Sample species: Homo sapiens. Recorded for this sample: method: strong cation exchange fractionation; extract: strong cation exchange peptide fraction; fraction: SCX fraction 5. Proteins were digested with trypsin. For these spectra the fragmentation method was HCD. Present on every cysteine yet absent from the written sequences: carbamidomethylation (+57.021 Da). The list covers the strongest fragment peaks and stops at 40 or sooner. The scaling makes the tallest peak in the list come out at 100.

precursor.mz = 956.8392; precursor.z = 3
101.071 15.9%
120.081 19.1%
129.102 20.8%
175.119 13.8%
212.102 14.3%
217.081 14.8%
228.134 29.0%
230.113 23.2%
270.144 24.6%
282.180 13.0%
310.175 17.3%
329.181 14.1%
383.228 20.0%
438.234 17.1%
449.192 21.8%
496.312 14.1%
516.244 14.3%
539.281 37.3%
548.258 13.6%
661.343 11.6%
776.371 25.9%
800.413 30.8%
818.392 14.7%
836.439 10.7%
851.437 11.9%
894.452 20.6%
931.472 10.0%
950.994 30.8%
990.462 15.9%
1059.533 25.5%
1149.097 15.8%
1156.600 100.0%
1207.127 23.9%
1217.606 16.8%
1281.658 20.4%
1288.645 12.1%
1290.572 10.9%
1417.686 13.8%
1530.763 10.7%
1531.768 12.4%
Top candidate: QVVQTPNTVLSTPFRTPSNGAEGLTPR isolated at M+1, probability 0.90
Modified residues: none; Calculated mass: 2866.4937 Da; Species: Homo sapiens; Precursor neutral mass: 2867.496 Da (M+1 peak); Residues whose order the peaks leave open: Q1-V2, V3-Q4, P6-V9, S11-P26
Interpreted peaks:
175.119  y1 +R
894.452  y17(2+)
950.994  y18(2+) +L
1156.600  y22(2+)
1207.127  y23(2+) +T
228.134  b2 +QV
310.175  b3-NH3
438.234  b4-NH3
539.281  b5-NH3
101.071  a1
212.102  int PN
230.113  int QT
329.181  int VQT
120.081  imm. F